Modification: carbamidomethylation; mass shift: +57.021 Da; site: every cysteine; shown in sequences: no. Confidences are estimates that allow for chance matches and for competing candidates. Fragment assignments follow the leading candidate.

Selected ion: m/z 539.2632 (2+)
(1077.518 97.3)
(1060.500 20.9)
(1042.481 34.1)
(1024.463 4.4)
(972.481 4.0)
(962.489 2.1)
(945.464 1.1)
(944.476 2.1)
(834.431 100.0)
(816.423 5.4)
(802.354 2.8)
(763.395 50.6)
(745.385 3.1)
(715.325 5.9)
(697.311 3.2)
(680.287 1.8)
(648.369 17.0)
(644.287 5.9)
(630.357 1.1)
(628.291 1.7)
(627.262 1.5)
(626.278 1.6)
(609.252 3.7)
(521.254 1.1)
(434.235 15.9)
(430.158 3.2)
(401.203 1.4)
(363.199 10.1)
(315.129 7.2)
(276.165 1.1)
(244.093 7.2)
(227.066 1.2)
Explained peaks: 276.165 -> y2+ +TR, 363.199 -> y3+ +S, 434.235 -> y4+ +A, 648.369 -> y5+ +K(+86.04), 763.395 -> y6+ +D, 834.431 -> y7+ +A, 962.489 -> y8+ +Q, 244.093 -> b2+ +DQ, 315.129 -> b3+ +A, 430.158 -> b4+ +D, 644.287 -> b5+ +K(+86.04), 715.325 -> b6+ +A, 802.354 -> b7+ +S, 630.357 -> y5-H2O+, 745.385 -> y6-H2O+, 816.423 -> y7-H2O+, 944.476 -> y8-H2O+, 945.464 -> y8-NH3+, 227.066 -> b2-NH3+, 626.278 -> b5-H2O+, 627.262 -> b5-NH3+, 697.311 -> b6-H2O+, 1077.518 -> precursor+, 401.203 -> ADK(+86.04) internal
Leading candidate: DQADK(+86.04)ASTR [90%]
Theoretical neutral mass: 1076.5098 Da; Error: +1.9 ppm; Matched intensity: 83%; Protein: Myosin-9 (Myh9, Q8VDD5); Measured neutral mass: 1076.512 Da; Stretches of unproven order: T8-R9

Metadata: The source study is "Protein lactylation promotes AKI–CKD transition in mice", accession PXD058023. The biological material was derived from Mus musculus. Experimental condition: material: kidney. The proteins underwent trypsin digestion. The instrument in this experiment was timsTOF Pro. Fragment m/z values are singly charged equivalents where a charge could be assigned, and as recorded otherwise.